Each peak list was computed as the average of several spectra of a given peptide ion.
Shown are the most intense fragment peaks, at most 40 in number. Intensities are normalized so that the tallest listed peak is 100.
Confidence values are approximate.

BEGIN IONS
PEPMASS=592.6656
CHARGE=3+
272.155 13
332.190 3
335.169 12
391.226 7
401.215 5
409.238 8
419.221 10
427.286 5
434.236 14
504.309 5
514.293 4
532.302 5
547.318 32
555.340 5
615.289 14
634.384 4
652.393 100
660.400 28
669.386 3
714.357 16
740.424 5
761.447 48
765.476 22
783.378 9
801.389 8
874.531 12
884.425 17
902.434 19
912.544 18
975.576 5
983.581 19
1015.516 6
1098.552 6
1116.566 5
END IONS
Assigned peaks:
mz,ion
335.169,y3
434.236,y4
547.318,y5
660.400,y6
761.447,y7
874.531,y8
975.576,y9
615.289,b5
714.357,b6
801.389,b7
902.434,b8
1015.516,b9
1116.566,b10
783.378,b7-18
884.425,b8-18
1098.552,b10-18
401.215,internal LVMG
427.286,internal TILV
Rank 1: LKEEDVSTLTILVMGK
Confidence: 0.99
Other possibilities: none found
Molecular formula: C78H138N18O26S; Calculated monoisotopic mass: 1774.9750 Da; Share of listed intensity explained: 53%; Backbone bonds with an ion: 9 of 15; Order taken from the database: L1-D5, M14-K16

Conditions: Material from Zea mays was analysed. Fragmentation type: CID.